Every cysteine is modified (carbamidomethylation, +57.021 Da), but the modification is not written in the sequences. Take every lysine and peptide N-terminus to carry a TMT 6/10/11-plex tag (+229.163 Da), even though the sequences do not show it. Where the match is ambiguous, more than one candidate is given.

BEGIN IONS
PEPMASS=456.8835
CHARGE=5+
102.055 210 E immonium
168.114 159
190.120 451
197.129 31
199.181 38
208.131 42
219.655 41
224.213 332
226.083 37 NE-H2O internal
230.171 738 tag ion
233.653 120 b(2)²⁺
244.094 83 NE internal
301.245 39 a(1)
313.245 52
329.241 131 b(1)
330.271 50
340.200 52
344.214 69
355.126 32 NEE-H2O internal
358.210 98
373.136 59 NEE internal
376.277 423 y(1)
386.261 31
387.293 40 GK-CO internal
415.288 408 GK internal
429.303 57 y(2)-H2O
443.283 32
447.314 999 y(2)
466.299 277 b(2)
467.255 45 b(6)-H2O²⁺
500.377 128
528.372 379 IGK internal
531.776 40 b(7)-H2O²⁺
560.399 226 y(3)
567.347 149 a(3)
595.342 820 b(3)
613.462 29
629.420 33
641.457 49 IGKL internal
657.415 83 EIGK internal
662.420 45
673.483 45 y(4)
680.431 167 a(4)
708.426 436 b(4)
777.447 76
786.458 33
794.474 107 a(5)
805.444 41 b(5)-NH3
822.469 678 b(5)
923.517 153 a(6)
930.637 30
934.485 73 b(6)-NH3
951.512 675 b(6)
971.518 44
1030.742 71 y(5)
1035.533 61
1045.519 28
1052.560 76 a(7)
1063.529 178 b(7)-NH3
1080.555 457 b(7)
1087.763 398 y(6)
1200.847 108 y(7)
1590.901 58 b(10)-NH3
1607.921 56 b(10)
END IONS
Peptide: VHELNEEIGKLLAK (almost certain, 99%)
Calculated monoisotopic mass: 2279.3822 Da | Precursor mass error: -0.5 ppm | Measured neutral mass: 2279.381 Da | Order not fixed by the main ion series: none

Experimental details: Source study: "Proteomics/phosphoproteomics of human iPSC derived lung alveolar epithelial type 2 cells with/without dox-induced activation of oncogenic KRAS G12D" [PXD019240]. Sample species: Homo sapiens. Sample conditions: strain: iPSC line with NKX2-1 GFP and SFTPC tdTomato reporters; material: iPSC-derived alveolar epithelial type 2 cells; genotype: doxycycline-inducible KRAS G12D in AAVS1; extract: whole proteome; tmt mix: doxycycline vs vehicle. Digested with trypsin. Measurements were performed with Q Exactive HF-X as the instrument. Where isotope peaks gave a fragment's charge, it was converted to its singly charged m/z.